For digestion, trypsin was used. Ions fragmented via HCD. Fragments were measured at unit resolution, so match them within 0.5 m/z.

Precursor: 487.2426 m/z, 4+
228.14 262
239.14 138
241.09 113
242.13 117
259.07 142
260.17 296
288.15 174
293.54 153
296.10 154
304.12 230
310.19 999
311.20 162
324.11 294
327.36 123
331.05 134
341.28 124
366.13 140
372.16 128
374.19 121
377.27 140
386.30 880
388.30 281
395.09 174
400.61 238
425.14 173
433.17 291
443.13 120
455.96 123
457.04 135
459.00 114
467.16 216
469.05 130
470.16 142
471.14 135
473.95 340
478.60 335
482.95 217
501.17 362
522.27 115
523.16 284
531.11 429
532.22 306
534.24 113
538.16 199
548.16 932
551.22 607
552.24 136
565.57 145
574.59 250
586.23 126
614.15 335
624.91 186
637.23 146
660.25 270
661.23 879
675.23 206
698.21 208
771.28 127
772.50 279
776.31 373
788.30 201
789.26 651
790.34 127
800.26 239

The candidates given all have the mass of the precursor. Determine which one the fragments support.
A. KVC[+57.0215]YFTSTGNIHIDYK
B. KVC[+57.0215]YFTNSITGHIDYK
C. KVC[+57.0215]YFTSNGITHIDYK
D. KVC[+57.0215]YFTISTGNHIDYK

C: KVC[+57.0215]YFTSNGITHIDYK. Matching b and y ions: 16 for A, 15 for B, 18 for C and 16 for D.

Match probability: 0.99
Matched peaks: 228.14: b2 | 310.19: y2 | 425.14: y3 | 473.95: y8(2+) | 501.17: b8(2+) | 531.11: y9(2+) | 534.24: b4-NH3 | 538.16: y4 | 551.22: b4 | 552.24: b4+i | 624.91: y11(2+) | 675.23: y5 | 698.21: b5 or y12(2+) | 776.31: y6